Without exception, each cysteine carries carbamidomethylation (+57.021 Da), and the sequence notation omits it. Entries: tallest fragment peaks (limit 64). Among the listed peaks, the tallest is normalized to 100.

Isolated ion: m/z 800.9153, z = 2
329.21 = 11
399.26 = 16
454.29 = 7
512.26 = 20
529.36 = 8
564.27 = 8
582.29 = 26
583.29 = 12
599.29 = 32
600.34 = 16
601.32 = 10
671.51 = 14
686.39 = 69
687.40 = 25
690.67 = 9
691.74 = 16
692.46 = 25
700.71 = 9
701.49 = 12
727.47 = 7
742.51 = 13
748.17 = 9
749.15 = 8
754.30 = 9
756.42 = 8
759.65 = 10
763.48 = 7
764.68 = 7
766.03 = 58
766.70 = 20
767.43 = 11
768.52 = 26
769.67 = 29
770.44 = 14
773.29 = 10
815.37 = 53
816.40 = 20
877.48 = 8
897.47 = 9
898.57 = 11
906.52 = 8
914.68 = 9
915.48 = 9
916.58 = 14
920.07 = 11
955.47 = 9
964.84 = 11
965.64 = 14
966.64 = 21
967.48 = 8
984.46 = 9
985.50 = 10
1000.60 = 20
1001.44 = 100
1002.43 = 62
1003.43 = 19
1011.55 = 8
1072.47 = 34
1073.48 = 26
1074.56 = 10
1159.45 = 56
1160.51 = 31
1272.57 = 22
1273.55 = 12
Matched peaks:
m/z 329.21: b3
m/z 399.26: y3
m/z 512.26: y4 or b5-NH3
m/z 529.36: b5
m/z 582.29: b6-H2O or y5-NH3
m/z 599.29: y5
m/z 686.39: y6
m/z 687.40: y6 isotope
m/z 815.37: y7
m/z 816.40: y7 isotope
m/z 897.47: b8-H2O
m/z 984.46: b9-H2O or y8-NH3
m/z 985.50: b9-NH3
m/z 1001.44: y8
m/z 1072.47: y9
m/z 1073.48: y9 isotope
m/z 1159.45: y10
m/z 1160.51: y10 isotope
m/z 1272.57: y11
m/z 1273.55: y11 isotope
Candidates, best first:
* SLQLSAWESSIVDR[+10.0083] [0.99]
Molecular formula: C63[13C]6H111N15[15N]4O24
Calculated monoisotopic mass: 1599.8132 Da
Mass error: +1.8 ppm
Matched intensity: 48%
Protein: MAP7 domain-containing protein 1 (MAP7D1, Q3KQU3)
Species: Homo sapiens
Measured neutral mass: 1599.816 Da
Order taken from the database: S1-Q3, S10-I11, V12-R14

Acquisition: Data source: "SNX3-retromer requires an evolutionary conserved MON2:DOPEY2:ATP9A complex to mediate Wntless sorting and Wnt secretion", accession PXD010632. Taxonomy: Homo sapiens. Conditions of this sample: strain: RPE-1; material: cell lysate; extract: GFP nanotrap immunoprecipitation; silac channels: GFP (light), GFP-SNX3 (medium), GFP-SNX12 (heavy). The peptides come from proteins digested with trypsin. Fragmentation by CID; spectra measured on LTQ Orbitrap Velos. The fragment scans are low resolution (about ±0.5 m/z).